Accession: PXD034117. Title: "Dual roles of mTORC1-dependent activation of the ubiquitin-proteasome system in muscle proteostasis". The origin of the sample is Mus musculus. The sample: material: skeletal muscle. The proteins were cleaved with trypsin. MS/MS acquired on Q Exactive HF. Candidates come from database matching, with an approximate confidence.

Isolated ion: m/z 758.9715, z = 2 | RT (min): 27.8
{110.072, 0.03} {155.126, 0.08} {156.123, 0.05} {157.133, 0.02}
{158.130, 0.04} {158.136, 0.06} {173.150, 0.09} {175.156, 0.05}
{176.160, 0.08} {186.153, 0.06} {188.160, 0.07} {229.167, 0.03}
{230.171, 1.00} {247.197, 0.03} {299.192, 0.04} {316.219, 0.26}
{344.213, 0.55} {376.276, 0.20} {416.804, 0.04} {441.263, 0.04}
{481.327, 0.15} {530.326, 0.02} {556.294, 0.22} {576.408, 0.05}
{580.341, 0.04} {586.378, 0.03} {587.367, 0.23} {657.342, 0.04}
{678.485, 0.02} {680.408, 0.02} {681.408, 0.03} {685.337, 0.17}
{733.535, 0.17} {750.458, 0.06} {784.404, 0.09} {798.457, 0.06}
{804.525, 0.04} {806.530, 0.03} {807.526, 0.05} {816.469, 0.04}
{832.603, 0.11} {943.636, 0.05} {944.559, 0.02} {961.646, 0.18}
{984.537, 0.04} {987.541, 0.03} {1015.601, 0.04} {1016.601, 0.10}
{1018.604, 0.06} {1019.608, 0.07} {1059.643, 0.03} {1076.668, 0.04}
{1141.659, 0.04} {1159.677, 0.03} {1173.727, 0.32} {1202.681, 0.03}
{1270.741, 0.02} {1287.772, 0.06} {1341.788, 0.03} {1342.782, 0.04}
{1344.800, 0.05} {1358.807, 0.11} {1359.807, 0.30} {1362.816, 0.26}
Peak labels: whole tag at 230.17; a1 at 316.22; b1 at 344.21; y1 at 376.28; b2 at 441.26; y4++ at 481.33; y5-NH3++ at 530.33; b3 at 556.29; internal EVK(+229.16) at 586.38; y6++ at 587.37; a4 at 657.34; b4 at 685.34; y2 at 733.54; parent-NH3++ at 750.46; b5 at 784.40; internal PDEVK(+229.16) at 798.46; y3 at 832.60; y4-H2O at 943.64; y4 at 961.65; y5-NH3 at 1059.64; y5 at 1076.67; b6 at 1141.66; y6 at 1173.73
Top hit: (+229.16)-NPDEVK(+229.16)K(+229.16)
Probability: 0.99
PTMs: a TMT 6/10/11-plex tag on the N-terminus, a TMT 6/10/11-plex tag on K6 and a TMT 6/10/11-plex tag on K7 | Theoretical neutral mass: 1515.9229 Da | Share of listed intensity explained: 63% | Backbone bonds with an ion: 6 of 6 | Species: Mus musculus | Neutral mass: 1515.928 Da | Stretches of unproven order: none